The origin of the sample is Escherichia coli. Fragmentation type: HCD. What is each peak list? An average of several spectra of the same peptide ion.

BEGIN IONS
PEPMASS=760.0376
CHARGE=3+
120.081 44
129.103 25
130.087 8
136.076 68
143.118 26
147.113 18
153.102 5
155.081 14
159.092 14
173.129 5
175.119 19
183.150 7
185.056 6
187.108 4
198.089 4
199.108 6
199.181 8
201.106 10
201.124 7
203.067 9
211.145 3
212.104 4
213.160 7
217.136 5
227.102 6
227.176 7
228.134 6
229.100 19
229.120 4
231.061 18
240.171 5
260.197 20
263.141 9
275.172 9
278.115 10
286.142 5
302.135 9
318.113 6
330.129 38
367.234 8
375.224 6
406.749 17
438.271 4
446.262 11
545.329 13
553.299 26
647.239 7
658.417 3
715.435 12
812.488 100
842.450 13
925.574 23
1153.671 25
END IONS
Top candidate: DDVMGESLYN(deam)PMLPGIVADLK (99%)
Modified residues: deamidation on N10 | Monoisotopic mass: 2277.0909 Da | Bond coverage: 13 of 20 | From protein: Arginine--tRNA ligase (argS, P11875) | Residues: 253-273 | Species: Escherichia coli
Peak identities:
y1+ +K 147.113
y2+ +L 260.197
y3+ +D 375.224
y4+ +A 446.262
y5+ +V 545.329
y6+ +I 658.417
y7+ +G 715.435
y8+ +P 812.488
y8++ 406.749
y9+ +L 925.574
y11+ +PM 1153.671
b2+ +DD 231.061
b3+ +V 330.129
b6+ +MGE 647.239
y1-H2O+ 129.103
y1-NH3+ 130.087
a2+ 203.067
a3+ 302.135
internal PG 155.081
internal SL-CO 173.129
internal LP-CO 183.150
internal PM-CO 201.106
internal SL 201.124
internal LP 211.145
internal IV 213.160
internal PM 229.100
internal DL 229.120
internal VAD 286.142
internal MGE 318.113
internal PGIV 367.234
internal PGIVA 438.271
internal PGIVAD 553.299
imm Y 136.076